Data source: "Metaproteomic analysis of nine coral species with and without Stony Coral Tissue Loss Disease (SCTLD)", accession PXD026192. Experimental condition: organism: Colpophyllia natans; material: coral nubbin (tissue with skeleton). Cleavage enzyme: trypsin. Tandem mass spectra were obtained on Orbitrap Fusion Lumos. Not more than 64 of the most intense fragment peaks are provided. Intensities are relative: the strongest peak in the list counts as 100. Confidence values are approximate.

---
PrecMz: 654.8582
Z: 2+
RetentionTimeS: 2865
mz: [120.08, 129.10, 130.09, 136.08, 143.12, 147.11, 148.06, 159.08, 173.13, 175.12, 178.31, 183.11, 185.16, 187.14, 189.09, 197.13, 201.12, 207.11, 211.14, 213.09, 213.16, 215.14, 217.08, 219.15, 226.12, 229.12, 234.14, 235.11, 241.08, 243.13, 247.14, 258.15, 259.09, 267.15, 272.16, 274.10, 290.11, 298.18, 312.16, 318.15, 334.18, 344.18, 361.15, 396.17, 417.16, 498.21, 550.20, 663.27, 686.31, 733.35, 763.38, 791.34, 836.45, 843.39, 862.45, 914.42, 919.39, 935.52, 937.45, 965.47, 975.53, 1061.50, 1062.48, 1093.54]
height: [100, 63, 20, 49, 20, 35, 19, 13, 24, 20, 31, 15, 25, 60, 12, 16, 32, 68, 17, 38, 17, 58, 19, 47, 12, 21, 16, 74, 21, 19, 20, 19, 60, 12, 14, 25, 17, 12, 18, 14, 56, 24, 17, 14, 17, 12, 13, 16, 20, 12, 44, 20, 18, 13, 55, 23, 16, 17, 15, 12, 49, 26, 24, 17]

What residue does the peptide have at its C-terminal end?
Lysine (K).

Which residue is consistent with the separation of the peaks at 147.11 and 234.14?
Delta = 87.03; match: serine (S) (residue mass 87.03).

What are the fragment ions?
| m/z | ion |
|---|---|
| 147.11 | y(1) |
| 234.14 | y(2) |
| 763.38 | y(7) |
| 862.45 | y(8) |
| 975.53 | y(9) |
| 235.11 | b(2) |
| 334.18 | b(3) |
| 129.10 | y(1)-H2O |
| 130.09 | y(1)-NH3 |
| 207.11 | a(2) |
| 272.16 | internal AIS |
| 417.16 | internal SEEA |
| 120.08 | immonium F |

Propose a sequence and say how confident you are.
{"SFVLVSEEAISK": "99%"}

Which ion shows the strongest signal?
Peak at m/z 120.08, assigned immonium F: the immonium ion of phenylalanine.

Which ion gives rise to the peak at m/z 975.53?
m/z 975.53 represents y(9), namely the last 9 residues (LVSEEAISK), charge 1+.